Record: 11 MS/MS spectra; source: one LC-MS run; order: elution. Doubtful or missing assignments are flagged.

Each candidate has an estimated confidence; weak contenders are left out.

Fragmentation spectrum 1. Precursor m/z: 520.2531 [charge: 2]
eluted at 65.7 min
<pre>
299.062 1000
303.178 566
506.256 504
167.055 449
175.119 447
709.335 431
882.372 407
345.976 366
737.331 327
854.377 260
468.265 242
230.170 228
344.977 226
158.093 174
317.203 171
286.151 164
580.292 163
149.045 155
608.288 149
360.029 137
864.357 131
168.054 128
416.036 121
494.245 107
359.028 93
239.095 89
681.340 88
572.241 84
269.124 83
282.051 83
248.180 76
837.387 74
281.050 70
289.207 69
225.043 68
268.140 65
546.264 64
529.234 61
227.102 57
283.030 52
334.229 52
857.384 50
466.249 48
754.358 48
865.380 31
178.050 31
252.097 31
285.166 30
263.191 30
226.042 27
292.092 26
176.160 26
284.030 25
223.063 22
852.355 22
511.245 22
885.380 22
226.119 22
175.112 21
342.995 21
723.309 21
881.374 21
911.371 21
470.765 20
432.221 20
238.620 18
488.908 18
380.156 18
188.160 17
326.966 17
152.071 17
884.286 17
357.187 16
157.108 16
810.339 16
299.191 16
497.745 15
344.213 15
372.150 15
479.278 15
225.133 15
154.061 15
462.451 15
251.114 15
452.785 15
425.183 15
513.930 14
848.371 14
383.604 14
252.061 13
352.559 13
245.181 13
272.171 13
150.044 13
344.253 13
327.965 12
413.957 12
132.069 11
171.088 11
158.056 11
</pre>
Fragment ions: no assignments
Plausible peptides: no confident match

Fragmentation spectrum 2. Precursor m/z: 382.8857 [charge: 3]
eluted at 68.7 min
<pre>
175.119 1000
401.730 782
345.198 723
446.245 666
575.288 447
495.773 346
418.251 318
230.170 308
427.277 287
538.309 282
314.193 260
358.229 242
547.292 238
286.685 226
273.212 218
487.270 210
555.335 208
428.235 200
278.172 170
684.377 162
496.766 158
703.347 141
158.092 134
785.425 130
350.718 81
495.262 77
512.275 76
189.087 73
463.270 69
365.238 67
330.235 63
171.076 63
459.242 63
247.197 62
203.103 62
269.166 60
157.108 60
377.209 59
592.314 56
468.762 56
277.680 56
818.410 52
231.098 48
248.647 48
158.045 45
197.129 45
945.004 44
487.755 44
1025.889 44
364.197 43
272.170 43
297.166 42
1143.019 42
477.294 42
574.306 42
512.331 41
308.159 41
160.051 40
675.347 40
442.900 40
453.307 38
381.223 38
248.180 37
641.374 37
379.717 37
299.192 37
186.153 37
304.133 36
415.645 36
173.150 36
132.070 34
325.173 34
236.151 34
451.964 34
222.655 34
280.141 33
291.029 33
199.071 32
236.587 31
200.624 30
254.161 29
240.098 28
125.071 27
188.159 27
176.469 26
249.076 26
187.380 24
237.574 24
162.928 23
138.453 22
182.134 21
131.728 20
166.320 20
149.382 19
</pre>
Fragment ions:
| m/z | ion |
|---|---|
| 175.119 | y1 +R |
| 222.655 | y3 2+ +LR |
| 286.685 | y4 2+ +Q |
| 401.730 | y6 2+ +TE |
| 345.198 | b1 +(tmt)-D |
| 446.245 | b2 +T |
| 575.288 | b3 +E |
| 703.347 | b4 +Q |
| 157.108 | y1-H2O |
| 158.092 | y1-NH3 |
| 314.193 | y2-NH3 |
| 427.277 | y3-NH3 |
| 555.335 | y4-NH3 |
| 278.172 | y4-NH3 2+ |
| 684.377 | y5-NH3 |
| 785.425 | y6-NH3 |
| 428.235 | b2-H2O |
| 418.251 | a2 |
| 547.292 | a3 |
| 675.347 | a4 |
| 377.209 | p-NH3 3+ |
| 203.103 | TE-CO internal |
| 231.098 | TE internal |
| 230.170 | whole tag |
Plausible peptides:
- (tmt)-DTEQLRR | 0.65

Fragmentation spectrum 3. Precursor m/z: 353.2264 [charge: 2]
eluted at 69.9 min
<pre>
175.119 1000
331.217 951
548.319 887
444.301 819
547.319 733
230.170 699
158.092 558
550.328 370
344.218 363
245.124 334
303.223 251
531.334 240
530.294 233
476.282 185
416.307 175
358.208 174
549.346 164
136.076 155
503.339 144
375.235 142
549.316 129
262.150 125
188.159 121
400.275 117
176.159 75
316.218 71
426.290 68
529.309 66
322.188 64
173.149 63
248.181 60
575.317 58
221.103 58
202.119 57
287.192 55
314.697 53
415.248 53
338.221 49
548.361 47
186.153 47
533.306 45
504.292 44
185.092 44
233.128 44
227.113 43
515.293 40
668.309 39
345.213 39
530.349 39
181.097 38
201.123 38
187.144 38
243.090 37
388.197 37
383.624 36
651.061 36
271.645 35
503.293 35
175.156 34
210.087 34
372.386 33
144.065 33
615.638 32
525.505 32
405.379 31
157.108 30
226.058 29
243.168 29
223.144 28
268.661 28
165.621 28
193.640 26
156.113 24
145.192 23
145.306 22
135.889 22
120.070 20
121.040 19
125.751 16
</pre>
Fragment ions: no assignments
Plausible peptides: no peptide assigned

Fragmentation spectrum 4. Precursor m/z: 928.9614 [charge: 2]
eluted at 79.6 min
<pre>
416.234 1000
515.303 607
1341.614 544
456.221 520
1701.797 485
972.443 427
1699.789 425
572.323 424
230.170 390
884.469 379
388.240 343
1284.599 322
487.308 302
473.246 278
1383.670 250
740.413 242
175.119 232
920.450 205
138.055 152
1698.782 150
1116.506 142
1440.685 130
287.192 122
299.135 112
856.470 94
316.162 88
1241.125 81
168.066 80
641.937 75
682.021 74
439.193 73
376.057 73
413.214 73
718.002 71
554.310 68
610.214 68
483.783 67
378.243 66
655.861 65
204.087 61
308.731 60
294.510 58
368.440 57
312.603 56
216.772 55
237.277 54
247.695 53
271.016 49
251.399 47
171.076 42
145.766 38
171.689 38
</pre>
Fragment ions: no assignments
Plausible peptides: unidentified

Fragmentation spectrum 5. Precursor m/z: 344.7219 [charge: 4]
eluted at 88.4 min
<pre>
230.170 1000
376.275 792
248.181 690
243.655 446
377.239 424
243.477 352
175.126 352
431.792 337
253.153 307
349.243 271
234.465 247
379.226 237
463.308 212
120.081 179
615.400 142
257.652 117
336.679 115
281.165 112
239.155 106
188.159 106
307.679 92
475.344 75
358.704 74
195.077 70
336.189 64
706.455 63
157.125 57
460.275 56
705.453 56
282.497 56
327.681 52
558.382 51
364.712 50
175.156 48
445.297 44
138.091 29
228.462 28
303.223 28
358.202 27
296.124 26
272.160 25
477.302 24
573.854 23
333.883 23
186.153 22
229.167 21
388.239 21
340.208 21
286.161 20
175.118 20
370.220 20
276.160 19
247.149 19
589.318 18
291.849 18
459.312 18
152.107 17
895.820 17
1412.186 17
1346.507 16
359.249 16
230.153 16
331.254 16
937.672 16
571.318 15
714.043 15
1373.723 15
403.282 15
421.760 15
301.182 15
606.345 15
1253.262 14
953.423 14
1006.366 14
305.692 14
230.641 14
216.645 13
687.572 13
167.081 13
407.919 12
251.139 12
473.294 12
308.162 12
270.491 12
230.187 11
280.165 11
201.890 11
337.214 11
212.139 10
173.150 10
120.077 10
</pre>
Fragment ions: no assignments
Plausible peptides: no reliable match

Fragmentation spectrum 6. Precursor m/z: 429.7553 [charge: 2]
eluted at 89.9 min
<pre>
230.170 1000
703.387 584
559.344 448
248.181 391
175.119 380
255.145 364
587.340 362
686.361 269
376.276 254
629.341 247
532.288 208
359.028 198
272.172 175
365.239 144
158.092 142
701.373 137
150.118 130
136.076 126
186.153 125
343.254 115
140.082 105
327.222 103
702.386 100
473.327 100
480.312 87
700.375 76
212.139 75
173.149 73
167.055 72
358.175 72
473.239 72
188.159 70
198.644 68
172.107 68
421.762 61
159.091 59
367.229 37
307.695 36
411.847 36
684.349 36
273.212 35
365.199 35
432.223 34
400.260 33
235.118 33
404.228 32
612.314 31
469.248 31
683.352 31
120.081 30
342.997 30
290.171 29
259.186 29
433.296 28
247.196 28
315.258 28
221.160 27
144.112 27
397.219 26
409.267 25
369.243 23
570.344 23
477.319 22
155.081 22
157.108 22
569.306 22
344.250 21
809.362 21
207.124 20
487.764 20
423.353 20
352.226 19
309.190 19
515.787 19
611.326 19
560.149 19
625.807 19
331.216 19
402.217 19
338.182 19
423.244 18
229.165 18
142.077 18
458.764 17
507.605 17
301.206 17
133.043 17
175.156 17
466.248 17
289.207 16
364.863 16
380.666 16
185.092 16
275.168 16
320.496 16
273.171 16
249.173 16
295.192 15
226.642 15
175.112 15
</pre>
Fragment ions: no assignments
Plausible peptides: no reliable match

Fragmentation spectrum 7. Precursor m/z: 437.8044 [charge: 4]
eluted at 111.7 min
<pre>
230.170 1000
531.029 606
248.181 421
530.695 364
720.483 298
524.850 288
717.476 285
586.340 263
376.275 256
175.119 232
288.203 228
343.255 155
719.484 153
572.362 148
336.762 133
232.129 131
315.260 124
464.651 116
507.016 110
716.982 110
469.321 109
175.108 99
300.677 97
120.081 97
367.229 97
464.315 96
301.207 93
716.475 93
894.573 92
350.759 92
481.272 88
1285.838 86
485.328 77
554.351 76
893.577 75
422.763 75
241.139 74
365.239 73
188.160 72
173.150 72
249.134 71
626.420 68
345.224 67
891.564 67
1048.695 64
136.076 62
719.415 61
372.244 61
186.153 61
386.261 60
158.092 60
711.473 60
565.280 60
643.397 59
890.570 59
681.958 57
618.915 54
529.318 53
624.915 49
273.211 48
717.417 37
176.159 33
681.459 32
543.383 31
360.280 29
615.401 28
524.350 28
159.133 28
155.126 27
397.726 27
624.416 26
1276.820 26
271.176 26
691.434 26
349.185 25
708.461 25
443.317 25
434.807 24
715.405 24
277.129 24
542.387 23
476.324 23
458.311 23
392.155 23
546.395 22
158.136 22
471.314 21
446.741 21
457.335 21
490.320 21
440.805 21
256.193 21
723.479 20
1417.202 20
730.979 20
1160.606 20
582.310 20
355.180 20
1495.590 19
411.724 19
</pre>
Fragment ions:
| m/z | ion |
|---|---|
| 376.275 | y1 +K(tmt) |
| 440.805 | y3 2+ +FK(tmt) |
| 476.324 | y4 2+ +A |
| 1048.695 | y5 +P |
| 524.850 | y5 2+ |
| 469.321 | y6 3+ +K(tmt) |
| 343.255 | b1 +(tmt)-L |
| 350.759 | b2 2+ +K(tmt) |
| 434.807 | b4 2+ +PA |
| 458.311 | b6 3+ +FK(tmt) |
| 315.260 | a1 |
| 120.081 | immonium F |
| 230.170 | whole tag |
Plausible peptides:
- (tmt)-LK(tmt)PAFK(tmt)K(tmt) | 0.80

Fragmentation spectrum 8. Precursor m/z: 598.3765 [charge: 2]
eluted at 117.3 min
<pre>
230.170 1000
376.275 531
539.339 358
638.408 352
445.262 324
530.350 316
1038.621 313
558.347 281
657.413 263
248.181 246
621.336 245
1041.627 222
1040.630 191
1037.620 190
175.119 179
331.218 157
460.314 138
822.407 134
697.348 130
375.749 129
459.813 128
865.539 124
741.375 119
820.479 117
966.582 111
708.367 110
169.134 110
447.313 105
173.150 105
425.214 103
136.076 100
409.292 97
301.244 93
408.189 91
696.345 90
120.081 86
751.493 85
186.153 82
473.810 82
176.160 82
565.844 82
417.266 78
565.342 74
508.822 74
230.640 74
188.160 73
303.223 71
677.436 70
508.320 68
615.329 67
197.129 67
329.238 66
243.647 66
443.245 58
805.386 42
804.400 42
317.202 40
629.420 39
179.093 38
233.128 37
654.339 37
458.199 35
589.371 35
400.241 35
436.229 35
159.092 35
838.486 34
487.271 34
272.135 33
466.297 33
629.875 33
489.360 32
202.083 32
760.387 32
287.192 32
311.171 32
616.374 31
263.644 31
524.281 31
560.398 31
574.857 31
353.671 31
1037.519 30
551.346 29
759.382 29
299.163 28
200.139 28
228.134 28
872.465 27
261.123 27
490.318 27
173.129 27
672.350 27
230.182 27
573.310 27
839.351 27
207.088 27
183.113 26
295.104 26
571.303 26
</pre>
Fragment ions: no assignments
Plausible peptides: not identified

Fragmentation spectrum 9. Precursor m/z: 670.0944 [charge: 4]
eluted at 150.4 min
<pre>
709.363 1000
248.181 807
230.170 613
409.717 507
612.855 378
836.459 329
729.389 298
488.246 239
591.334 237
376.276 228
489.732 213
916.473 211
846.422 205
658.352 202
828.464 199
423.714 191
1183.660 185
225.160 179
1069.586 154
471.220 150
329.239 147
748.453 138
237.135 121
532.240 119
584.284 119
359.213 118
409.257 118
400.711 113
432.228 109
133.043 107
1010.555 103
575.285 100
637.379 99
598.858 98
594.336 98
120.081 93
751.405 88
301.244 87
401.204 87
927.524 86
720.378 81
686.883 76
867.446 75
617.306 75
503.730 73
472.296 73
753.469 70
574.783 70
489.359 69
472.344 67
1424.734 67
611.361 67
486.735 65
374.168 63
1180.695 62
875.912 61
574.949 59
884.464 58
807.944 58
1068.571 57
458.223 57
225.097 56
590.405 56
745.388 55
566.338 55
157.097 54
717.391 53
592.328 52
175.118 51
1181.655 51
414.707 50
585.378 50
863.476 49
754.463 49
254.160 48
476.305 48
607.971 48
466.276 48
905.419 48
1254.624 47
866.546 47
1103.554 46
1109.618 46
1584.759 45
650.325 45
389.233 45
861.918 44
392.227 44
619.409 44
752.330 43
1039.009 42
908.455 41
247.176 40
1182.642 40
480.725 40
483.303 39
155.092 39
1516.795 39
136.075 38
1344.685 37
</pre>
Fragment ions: no assignments
Plausible peptides: none found

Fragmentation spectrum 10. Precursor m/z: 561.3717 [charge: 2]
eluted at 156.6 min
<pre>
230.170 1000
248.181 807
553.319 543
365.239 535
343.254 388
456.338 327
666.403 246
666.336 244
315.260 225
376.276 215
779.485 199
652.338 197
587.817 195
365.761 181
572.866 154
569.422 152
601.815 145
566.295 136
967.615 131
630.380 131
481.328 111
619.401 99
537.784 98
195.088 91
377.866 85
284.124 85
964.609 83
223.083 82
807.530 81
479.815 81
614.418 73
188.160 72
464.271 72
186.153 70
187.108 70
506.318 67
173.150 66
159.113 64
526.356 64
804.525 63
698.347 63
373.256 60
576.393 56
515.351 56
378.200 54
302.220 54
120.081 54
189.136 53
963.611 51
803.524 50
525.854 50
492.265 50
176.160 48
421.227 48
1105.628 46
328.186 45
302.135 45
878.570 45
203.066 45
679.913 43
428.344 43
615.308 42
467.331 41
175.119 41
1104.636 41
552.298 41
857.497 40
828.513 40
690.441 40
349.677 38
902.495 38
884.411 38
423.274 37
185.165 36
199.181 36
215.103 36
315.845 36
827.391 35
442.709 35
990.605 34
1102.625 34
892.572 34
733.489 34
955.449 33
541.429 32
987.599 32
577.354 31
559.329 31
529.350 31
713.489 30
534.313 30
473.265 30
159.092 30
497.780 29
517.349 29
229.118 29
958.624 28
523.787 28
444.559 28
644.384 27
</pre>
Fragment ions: no assignments
Plausible peptides: unknown

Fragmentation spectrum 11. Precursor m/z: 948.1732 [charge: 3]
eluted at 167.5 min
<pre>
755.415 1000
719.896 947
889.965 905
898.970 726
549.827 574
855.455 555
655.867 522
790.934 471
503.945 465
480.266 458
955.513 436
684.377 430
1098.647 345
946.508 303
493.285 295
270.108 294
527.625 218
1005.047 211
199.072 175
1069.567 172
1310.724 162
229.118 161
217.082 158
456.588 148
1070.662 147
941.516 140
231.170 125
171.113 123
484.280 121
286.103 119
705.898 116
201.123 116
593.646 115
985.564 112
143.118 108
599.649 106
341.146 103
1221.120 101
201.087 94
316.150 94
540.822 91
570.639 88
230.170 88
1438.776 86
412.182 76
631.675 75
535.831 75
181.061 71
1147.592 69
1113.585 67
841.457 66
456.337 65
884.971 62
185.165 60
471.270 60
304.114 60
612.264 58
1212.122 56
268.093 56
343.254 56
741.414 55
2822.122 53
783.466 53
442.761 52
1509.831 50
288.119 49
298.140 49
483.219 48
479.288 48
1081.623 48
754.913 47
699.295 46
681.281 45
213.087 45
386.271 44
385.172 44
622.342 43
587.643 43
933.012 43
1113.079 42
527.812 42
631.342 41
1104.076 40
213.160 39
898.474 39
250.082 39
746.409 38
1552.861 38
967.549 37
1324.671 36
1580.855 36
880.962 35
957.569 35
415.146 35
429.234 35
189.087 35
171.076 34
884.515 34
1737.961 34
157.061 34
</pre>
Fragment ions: no assignments
Plausible peptides: none found

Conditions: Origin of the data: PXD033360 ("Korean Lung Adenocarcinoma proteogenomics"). Sample: Homo sapiens. The sample: material: lung tissue; clinical group: never-smoker lung adenocarcinoma without EGFR or ALK alteration; extract: tryptic peptides, high-pH reversed-phase fraction, global proteome; fraction: 16. Enzyme: trypsin. Fragmentation: HCD; instrument: Q Exactive.